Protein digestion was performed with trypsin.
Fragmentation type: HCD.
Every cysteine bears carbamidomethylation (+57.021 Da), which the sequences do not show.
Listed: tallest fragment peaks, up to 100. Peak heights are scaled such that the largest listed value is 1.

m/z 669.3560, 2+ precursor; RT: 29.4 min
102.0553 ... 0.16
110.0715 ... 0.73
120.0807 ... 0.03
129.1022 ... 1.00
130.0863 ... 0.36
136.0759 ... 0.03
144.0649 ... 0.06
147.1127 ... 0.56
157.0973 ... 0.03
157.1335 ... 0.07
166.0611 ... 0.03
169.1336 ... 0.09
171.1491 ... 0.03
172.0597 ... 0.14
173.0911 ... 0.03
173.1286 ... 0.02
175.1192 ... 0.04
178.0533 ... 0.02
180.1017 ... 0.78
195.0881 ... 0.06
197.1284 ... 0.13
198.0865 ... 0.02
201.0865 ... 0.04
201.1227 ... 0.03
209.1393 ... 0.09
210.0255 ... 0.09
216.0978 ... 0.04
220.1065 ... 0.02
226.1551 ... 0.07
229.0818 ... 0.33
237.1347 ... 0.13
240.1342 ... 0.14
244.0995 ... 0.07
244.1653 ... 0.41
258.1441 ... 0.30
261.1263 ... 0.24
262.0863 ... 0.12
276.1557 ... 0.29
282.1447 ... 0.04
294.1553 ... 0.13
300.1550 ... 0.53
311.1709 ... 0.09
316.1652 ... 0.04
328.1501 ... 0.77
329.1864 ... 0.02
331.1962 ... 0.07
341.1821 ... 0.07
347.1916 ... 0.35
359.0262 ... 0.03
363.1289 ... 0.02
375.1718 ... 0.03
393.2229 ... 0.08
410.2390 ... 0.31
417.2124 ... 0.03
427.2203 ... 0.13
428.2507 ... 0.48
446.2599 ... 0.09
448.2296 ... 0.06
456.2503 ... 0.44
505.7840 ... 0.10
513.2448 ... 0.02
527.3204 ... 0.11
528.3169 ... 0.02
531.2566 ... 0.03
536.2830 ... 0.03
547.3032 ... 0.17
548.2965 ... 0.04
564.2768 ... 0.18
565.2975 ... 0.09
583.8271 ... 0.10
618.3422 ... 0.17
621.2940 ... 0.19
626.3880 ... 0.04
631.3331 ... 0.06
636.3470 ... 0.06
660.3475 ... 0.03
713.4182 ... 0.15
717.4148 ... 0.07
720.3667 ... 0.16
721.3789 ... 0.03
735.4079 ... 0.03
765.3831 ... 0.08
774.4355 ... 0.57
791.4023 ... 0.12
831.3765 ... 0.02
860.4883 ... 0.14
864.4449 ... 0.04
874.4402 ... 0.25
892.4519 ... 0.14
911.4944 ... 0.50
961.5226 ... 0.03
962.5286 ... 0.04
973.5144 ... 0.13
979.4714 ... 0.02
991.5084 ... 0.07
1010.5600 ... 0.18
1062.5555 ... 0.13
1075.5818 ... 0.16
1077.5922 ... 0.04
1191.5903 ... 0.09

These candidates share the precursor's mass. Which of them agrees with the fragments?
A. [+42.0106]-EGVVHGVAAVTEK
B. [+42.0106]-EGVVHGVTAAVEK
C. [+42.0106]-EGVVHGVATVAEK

Which one? C, [+42.0106]-EGVVHGVATVAEK. Tally of matched b and y ions: 22 for A, 21 for B and 25 for C.

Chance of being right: 0.99
Assignments: 147.1127 [y1]; 276.1557 [y2]; 347.1916 [y3]; 446.2599 [y4]; 547.3032 [y5]; 618.3422 [y6]; 717.4148 [y7]; 774.4355 [y8]; 911.4944 [y9]; 456.2503 [y9^2+]; 1010.5600 [y10]; 505.7840 [y10^2+]; 583.8271 [y12^2+]; 172.0597 [b1]; 229.0818 [b2]; 328.1501 [b3]; 427.2203 [b4]; 564.2768 [b5]; 621.2940 [b6]; 720.3667 [b7]; 791.4023 [b8]; 892.4519 [b9]; 991.5084 [b10]; 1062.5555 [b11]; 1191.5903 [b12]; 129.1022 [y1-18]; 130.0863 [y1-17]; 258.1441 [y2-18]; 329.1864 [y3-18]; 428.2507 [y4-18]; 874.4402 [b9-18]; 973.5144 [b10-18]; 144.0649 [a1]; 201.0865 [a2]; 300.1550 [a3]; 536.2830 [a5]; 660.3475 [p-18^2+]; 157.0973 [int(GV)]; 173.0911 [int(AT)]; 173.1286 [int(TV-28)]; 195.0881 [int(HG)]; 201.1227 [int(TV)]; 209.1393 [int(VH-28)]; 237.1347 [int(VH)]; 294.1553 [int(VHG)]; 393.2229 [int(GVVH)]; 102.0553 [imm(E)]; 110.0715 [imm(H)]